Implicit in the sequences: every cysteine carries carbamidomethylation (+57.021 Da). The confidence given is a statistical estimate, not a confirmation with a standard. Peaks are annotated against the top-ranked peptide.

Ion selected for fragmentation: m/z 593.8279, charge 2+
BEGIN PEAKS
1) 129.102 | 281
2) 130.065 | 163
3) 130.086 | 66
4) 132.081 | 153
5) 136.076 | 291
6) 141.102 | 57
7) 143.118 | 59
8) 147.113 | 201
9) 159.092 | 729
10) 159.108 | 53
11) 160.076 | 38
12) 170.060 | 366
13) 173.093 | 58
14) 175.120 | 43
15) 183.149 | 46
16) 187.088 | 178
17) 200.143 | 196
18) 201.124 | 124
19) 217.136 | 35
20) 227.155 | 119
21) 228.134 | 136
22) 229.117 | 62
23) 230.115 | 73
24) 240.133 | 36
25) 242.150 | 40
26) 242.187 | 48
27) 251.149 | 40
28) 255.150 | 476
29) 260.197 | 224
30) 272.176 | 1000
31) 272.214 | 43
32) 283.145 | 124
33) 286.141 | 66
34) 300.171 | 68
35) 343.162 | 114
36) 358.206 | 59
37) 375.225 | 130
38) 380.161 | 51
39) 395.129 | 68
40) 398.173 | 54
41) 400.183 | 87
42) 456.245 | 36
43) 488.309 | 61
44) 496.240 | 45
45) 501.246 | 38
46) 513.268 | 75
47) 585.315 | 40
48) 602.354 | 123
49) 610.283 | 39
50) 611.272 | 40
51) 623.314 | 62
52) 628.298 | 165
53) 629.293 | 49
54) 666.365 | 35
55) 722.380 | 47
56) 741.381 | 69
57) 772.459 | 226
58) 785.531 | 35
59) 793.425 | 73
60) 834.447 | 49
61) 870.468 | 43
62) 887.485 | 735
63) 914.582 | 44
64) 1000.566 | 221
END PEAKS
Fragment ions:
147.113	y(1) +K
260.197	y(2) +I
375.225	y(3) +D
488.309	y(4) +L
602.354	y(5) +N
772.459	y(7) +GI
887.485	y(8) +D
1000.566	y(9) +I
300.171	b(2) +WI
129.102	y(1)-H2O
130.086	y(1)-NH3
242.187	y(2)-H2O
272.176	a(2)
585.315	prec-NH3++
201.124	internal-ID-CO
228.134	internal-IN
229.117	internal-ID
286.141	internal-IDG
343.162	internal-NLD
400.183	internal-DGIN
456.245	internal-INLD
159.092	W immonium
Rank 1: WIDGINLDIK 99%
PTMs: none
Elemental formula: C55H87N13O16
Precursor mass error: +1.6 ppm
Share of listed intensity explained: 56%
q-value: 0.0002
Order not shown by the fragments: G4-I5

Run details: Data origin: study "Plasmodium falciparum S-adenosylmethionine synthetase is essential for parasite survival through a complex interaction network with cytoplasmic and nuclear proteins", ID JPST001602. Peptides were generated by digestion with trypsin. For these spectra the fragmentation method was HCD.